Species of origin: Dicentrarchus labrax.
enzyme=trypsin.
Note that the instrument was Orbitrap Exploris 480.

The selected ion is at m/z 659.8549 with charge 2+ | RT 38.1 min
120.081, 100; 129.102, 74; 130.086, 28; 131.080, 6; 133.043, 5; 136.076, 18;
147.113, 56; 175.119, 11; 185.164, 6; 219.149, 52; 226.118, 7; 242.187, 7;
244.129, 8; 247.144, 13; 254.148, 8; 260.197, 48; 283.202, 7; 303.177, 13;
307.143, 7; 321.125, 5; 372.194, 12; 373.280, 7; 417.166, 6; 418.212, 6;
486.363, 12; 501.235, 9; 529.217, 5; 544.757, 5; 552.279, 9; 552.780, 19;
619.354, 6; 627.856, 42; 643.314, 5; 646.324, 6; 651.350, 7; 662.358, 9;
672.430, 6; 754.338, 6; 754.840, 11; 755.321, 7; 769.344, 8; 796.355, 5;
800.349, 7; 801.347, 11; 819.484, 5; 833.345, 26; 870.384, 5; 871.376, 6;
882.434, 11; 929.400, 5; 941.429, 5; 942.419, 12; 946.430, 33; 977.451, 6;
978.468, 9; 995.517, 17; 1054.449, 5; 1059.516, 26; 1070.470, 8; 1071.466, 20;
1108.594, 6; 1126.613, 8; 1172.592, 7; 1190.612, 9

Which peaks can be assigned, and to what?
y1 147.113
y2 260.197
y3 373.280
y4 486.363
y6 672.430
y10 1190.612
b2 244.129
b7 833.345
b8 946.430
b9 1059.516
b10 1172.592
y1-H2O 129.102
y1-NH3 130.086
y2-H2O 242.187
y10-CH4SO 1126.613
b2-H2O 226.118
b7-CH4SO 769.344
b8-CH4SO 882.434
b8-NH3 929.400
b9-CH4SO 995.517
b10-CH4SO 1108.594
precursor-CH4SO++ 627.856

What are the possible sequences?
KDQQM(+15.99)ADLILK
ID confidence: near certain